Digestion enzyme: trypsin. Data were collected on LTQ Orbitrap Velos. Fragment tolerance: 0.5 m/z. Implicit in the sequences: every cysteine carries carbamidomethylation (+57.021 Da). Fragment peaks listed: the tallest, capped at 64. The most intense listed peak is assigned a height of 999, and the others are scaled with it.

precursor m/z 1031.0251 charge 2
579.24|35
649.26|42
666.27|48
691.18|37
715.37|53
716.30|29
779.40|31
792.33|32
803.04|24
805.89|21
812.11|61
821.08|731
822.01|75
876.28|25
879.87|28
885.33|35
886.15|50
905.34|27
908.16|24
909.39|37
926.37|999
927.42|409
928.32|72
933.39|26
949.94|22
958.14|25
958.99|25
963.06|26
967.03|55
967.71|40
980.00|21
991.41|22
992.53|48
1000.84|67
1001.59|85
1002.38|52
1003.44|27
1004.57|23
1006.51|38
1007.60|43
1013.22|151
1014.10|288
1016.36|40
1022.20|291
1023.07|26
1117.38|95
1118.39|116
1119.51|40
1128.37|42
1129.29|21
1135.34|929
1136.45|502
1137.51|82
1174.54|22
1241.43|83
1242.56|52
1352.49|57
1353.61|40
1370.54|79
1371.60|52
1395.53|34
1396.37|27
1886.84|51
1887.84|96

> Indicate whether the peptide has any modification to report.
None.

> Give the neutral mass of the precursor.
The neutral mass is 2060.036 Da, from (m/z − 1.00728) × 2.

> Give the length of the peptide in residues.
Residue count: 17.

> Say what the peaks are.
* 579.24 = y4
* 649.26 = y5-17
* 666.27 = y5
* 691.18 = b6
* 779.40 = y6
* 821.08 = y14^2+
* 885.33 = y15^2+
* 905.34 = a8
* 909.39 = y7-17
* 926.37 = y7
* 927.42 = y7 isotope
* 933.39 = b8
* 967.03 = y16^2+
* 1022.20 = p-18^2+
* 1117.38 = b10-18
* 1118.39 = b10-17
* 1119.51 = b10-17 isotope
* 1128.37 = y9
* 1129.29 = y9 isotope
* 1135.34 = b10
* 1136.45 = b10 isotope
* 1241.43 = y10
* 1242.56 = y10 isotope
* 1352.49 = y11-18
* 1370.54 = y11
* 1371.60 = y11 isotope
* 1395.53 = b12
* 1396.37 = b12 isotope
* 1886.84 = b16

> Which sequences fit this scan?
KYEGGRELSDFISYLQR, 99%

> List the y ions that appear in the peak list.
y4, y5, y6, y7, y9, y10, y11, y14, y15 and y16.

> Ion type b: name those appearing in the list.
b6, b8, b10, b12 and b16.

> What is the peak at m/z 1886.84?
m/z 1886.84 is assigned as b16, that is, the first 16 residues (KYEGGRELSDFISYLQ), charge 1+.

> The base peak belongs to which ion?
The peak at m/z 926.37 is the ion y7, which here means the last 7 residues (FISYLQR), charge 1+.